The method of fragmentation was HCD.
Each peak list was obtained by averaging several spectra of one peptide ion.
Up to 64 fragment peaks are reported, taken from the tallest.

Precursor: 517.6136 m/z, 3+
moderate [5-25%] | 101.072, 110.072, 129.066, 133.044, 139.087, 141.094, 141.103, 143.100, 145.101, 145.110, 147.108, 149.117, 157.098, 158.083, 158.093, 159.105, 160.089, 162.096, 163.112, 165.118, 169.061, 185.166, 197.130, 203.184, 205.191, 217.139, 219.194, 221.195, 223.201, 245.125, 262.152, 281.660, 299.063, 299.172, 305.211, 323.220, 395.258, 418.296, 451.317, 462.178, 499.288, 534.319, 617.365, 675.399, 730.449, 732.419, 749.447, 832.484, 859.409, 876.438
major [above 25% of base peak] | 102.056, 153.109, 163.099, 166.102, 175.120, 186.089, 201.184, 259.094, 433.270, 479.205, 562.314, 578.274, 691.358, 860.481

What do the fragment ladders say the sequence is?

Neutral mass 1549.819 Da (precursor m/z 517.6136, 3+).

y ladder, read from the C-terminal end, beginning with water plus a proton (19.018):
y1 175.120: +156.102 = R
y2 262.152: +87.032 = S
y4 479.205: +217.053 = a gap that may be C + N (this step gives no order)
y5 578.274: +99.069 = V
y6 691.358: +113.084 = L/I
y8 876.438: +185.080 = a gap that may be A + N, or G + Q (this step gives no order)
MH+ - last y ion: 674.39 = a gap (residues unknown)

b ions read from the N-terminal end; the starting point is a proton (1.007):
b1 433.270: +432.263 = Q with the terminal +304.21
b2 562.314: +129.044 = E
b3 675.399: +113.085 = L/I
b4 732.419: +57.020 = G
b5 860.481: +128.062 = Q

Reading, N- to C-terminus: (itraq8)-QELGQLV(217.053 Da)SR (unresolved stretches are given as masses). Any L could be I.

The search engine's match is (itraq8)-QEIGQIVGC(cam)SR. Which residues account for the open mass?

- GC(cam): calculated 217.052, observed 217.053
Its calculated mass is 1549.819 Da, and the precursor gives 1549.819.

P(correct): 99%
Assigned peaks:
175.120	y1
262.152	y2
479.205	y4
578.274	y5
691.358	y6
876.438	y8
433.270	b1
562.314	b2
675.399	b3
732.419	b4
860.481	b5
158.093	y1-NH3
245.125	y2-NH3
462.178	y4-NH3
859.409	y8-NH3
534.319	a2
832.484	a5
157.098	int VG
186.089	int GQ
299.172	int IGQ
101.072	Q immonium
102.056	E immonium
133.044	C(cam) immonium
305.211	whole tag